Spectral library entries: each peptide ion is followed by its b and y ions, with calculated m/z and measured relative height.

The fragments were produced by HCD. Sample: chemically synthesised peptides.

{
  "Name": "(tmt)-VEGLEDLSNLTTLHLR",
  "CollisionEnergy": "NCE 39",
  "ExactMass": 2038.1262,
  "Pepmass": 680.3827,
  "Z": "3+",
  "ms2": {"175.119": [17, "y1+"], "213.135": [3, "y3++"], "269.677": [2, "y4++"], "288.203": [8, "y2+"], "320.200": [4, "y5++"], "329.239": [10, "b1+"], "370.724": [3, "y6++"], "425.262": [17, "y3+"], "458.281": [13, "b2+"], "515.303": [31, "b3+"], "538.346": [14, "y4+"], "628.387": [42, "b4+"], "639.394": [29, "y5+"], "740.441": [53, "y6+"], "757.429": [21, "b5+"], "853.525": [15, "y7+"], "872.456": [100, "b6+"], "967.568": [18, "y8+"], "985.540": [11, "b7+"], "1054.600": [25, "y9+"], "1072.572": [7, "b8+"], "1167.684": [2, "y10+"], "1186.615": [8, "b9+"]}
}

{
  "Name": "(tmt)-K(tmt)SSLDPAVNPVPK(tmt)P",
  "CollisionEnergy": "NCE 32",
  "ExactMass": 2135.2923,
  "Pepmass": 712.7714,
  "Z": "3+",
  "ms2": {"116.071": [2, "y1+"], "285.694": [5, "y3++"], "381.250": [1, "b3++"], "383.755": [2, "y5++"], "437.792": [2, "b4++"], "440.776": [1, "y6++"], "473.328": [4, "y2+"], "495.305": [100, "b5++"], "543.832": [8, "b6++"], "570.381": [78, "y3+"], "574.355": [2, "y9++"], "579.350": [43, "b7++"], "587.428": [2, "b1+"], "628.884": [33, "b8++"], "669.450": [6, "y4+"], "685.906": [55, "b9++"], "734.432": [6, "b10++"], "766.502": [23, "y5+"], "775.443": [1, "y13++"], "783.966": [7, "b11++"], "874.576": [1, "b4+"], "880.545": [8, "y6+"], "979.614": [1, "y7+"], "989.603": [12, "b5+"], "1147.704": [6, "y9+"], "1157.693": [4, "b7+"], "1256.761": [4, "b8+"], "1370.804": [3, "b9+"]}
}

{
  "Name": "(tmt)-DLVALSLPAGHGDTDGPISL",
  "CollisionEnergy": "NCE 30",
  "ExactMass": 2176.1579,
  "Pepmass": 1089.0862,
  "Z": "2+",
  "ms2": {"110.071": [3, "immonium H"], "219.134": [2, "y2+"], "345.197": [18, "b1+"], "429.271": [8, "y4+"], "458.281": [20, "b2+"], "486.292": [13, "y5+"], "557.350": [35, "b3+"], "601.319": [2, "y6+"], "628.387": [30, "b4+"], "652.382": [12, "b11++"], "680.893": [9, "b12++"], "702.367": [5, "y7+"], "738.406": [22, "b13++"], "741.471": [38, "b5+"], "788.930": [15, "b14++"], "828.503": [39, "b6+"], "846.444": [100, "b15++"], "874.415": [8, "y9+"], "874.954": [44, "b16++"], "941.587": [45, "b7+"], "980.023": [74, "b18++"], "1011.474": [10, "y10+"], "1023.539": [30, "b19++"], "1038.640": [3, "b8+"], "1068.496": [11, "y11+"], "1109.677": [10, "b9+"], "1139.533": [2, "y12+"], "1166.698": [9, "b10+"], "1236.585": [40, "y13+"], "1303.757": [10, "b11+"], "1349.670": [5, "y14+"], "1360.779": [2, "b12+"], "1436.702": [7, "y15+"], "1475.806": [3, "b13+"], "1549.786": [4, "y16+"], "1576.853": [1, "b14+"], "1620.823": [5, "y17+"], "1691.880": [5, "b15+"], "1719.891": [2, "y18+"], "1748.902": [1, "b16+"], "1832.975": [2, "y19+"]}
}

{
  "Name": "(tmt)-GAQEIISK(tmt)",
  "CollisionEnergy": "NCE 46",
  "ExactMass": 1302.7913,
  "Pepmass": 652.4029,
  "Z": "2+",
  "ms2": {"287.192": [30, "b1+"], "358.229": [32, "b2+"], "376.276": [22, "y1+"], "463.308": [29, "y2+"], "486.287": [42, "b3+"], "576.392": [16, "y3+"], "615.330": [100, "b4+"], "689.476": [7, "y4+"], "728.414": [29, "b5+"], "818.518": [2, "y5+"], "841.498": [7, "b6+"], "928.530": [2, "b7+"], "946.577": [3, "y6+"]}
}

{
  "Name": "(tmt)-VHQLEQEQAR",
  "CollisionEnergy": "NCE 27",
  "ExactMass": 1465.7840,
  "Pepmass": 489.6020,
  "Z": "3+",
  "ms2": {"175.119": [6, "y1+"], "233.652": [7, "b2++"], "246.156": [5, "y2+"], "297.682": [100, "b3++"], "316.162": [3, "y5++"], "329.239": [7, "b1+"], "354.224": [34, "b4++"], "374.215": [11, "y3+"], "380.683": [1, "y6++"], "418.745": [38, "b5++"], "437.225": [3, "y7++"], "466.298": [54, "b2+"], "482.774": [11, "b6++"], "501.254": [4, "y8++"], "503.257": [21, "y4+"], "547.296": [7, "b7++"], "569.784": [1, "y9++"], "594.356": [17, "b3+"], "611.325": [3, "b8++"], "631.316": [43, "y5+"], "646.843": [2, "b9++"], "707.440": [4, "b4+"], "760.358": [60, "y6+"], "836.483": [5, "b5+"], "873.442": [30, "y7+"], "1001.501": [2, "y8+"]}
}

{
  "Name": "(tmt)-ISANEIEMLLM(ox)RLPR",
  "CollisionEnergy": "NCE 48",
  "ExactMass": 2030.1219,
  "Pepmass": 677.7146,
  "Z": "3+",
  "ms2": {"175.119": [48, "y1+"], "271.182": [9, "y4++"], "272.172": [43, "y2+"], "343.254": [41, "b1+"], "385.256": [24, "y3+"], "430.286": [37, "b2+"], "501.323": [41, "b3+"], "541.357": [5, "y4+"], "615.366": [73, "b4+"], "744.409": [100, "b5+"], "857.493": [17, "b6+"], "986.536": [25, "b7+"], "1117.576": [5, "b8+"], "1230.660": [3, "b9+"]}
}

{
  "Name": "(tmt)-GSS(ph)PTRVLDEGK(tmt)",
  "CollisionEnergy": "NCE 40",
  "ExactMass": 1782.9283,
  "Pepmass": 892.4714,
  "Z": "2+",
  "ms2": {"287.192": [26, "b1+"], "374.224": [21, "b2+"], "376.276": [51, "y1+"], "433.297": [56, "y2+"], "523.314": [5, "y7++"], "562.340": [100, "y3+"], "622.364": [44, "y9++"], "677.367": [26, "y4+"], "790.451": [25, "y5+"], "889.519": [19, "y6+"], "1045.620": [12, "y7+"], "1243.721": [15, "y9+"]}
}

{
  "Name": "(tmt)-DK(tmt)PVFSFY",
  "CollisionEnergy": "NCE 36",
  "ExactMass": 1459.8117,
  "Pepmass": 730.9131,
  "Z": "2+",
  "ms2": {"182.081": [7, "y1+"], "329.150": [12, "y2+"], "345.197": [35, "b1+"], "416.182": [1, "y3+"], "449.792": [63, "b4++"], "523.326": [80, "b5++"], "563.250": [1, "y4+"], "566.842": [100, "b6++"], "640.376": [22, "b7++"], "702.455": [16, "b2+"], "759.371": [4, "y6+"], "799.508": [4, "b3+"], "898.576": [12, "b4+"], "1045.645": [9, "b5+"], "1116.629": [13, "y7+"], "1132.677": [8, "b6+"]}
}

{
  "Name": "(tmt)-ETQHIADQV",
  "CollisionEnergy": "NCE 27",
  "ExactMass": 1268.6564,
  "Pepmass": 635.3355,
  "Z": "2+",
  "ms2": {"246.145": [14, "y2+"], "361.172": [10, "y3+"], "363.193": [52, "b4++"], "419.735": [40, "b5++"], "432.209": [12, "y4+"], "455.253": [38, "b6++"], "512.767": [76, "b7++"], "545.293": [7, "y5+"], "576.796": [100, "b8++"], "588.319": [17, "b3+"], "682.352": [5, "y6+"], "725.378": [36, "b4+"], "838.462": [29, "b5+"], "909.499": [10, "b6+"], "1024.526": [12, "b7+"]}
}

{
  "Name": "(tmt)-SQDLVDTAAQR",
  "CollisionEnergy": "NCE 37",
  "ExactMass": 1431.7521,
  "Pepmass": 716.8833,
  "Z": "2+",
  "ms2": {"175.119": [45, "y1+"], "303.178": [5, "y2+"], "317.202": [18, "b1+"], "374.215": [5, "y3+"], "445.261": [17, "b2+"], "494.757": [5, "y9++"], "546.299": [100, "y5+"], "560.288": [72, "b3+"], "661.326": [10, "y6+"], "673.372": [36, "b4+"], "760.395": [7, "y7+"], "772.440": [19, "b5+"], "873.479": [31, "y8+"], "887.467": [46, "b6+"], "988.515": [16, "b7+"], "1059.552": [9, "b8+"], "1116.564": [5, "y10+"], "1130.589": [8, "b9+"], "1258.648": [7, "b10+"]}
}

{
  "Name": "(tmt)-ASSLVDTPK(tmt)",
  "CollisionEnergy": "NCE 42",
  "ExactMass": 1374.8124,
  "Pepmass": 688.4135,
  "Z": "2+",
  "ms2": {"301.207": [32, "b1+"], "376.276": [49, "y1+"], "388.239": [23, "b2+"], "473.328": [100, "y2+"], "475.271": [43, "b3+"], "574.376": [50, "y3+"], "588.355": [51, "b4+"], "687.424": [30, "b5+"], "689.403": [20, "y4+"], "788.472": [13, "y5+"], "802.451": [98, "b6+"], "903.498": [19, "b7+"], "988.588": [4, "y7+"], "1075.620": [8, "y8+"]}
}

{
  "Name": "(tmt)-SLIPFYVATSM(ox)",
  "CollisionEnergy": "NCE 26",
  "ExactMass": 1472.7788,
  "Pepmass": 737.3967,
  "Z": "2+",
  "ms2": {"166.053": [44, "y1+"], "253.085": [68, "y2+"], "354.133": [39, "y3+"], "425.170": [26, "y4+"], "430.286": [6, "b2+"], "524.238": [10, "y5+"], "543.370": [74, "b3+"], "787.492": [40, "b5+"], "931.423": [10, "y8+"], "950.555": [89, "b6+"], "1049.623": [97, "b7+"], "1120.660": [100, "b8+"], "1221.708": [52, "b9+"], "1308.740": [9, "b10+"]}
}

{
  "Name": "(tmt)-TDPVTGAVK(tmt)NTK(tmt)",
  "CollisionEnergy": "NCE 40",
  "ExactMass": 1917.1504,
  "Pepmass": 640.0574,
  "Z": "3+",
  "ms2": {"331.218": [12, "b1+"], "376.276": [14, "y1+"], "446.245": [100, "b2+"], "474.816": [7, "y4++"], "477.323": [9, "y2+"], "524.350": [6, "y5++"], "543.298": [5, "b3+"], "559.869": [3, "y6++"], "588.379": [9, "y7++"], "591.366": [17, "y3+"], "638.903": [13, "y8++"], "642.366": [7, "b4+"], "664.403": [4, "b9++"], "688.437": [4, "y9++"], "721.424": [3, "b10++"], "736.964": [51, "y10++"], "743.414": [3, "b5+"], "771.948": [2, "b11++"], "794.477": [8, "y11++"], "800.435": [5, "b6+"], "871.472": [9, "b7+"], "948.624": [7, "y4+"], "970.541": [5, "b8+"], "1047.693": [5, "y5+"], "1175.751": [6, "y7+"], "1276.799": [6, "y8+"]}
}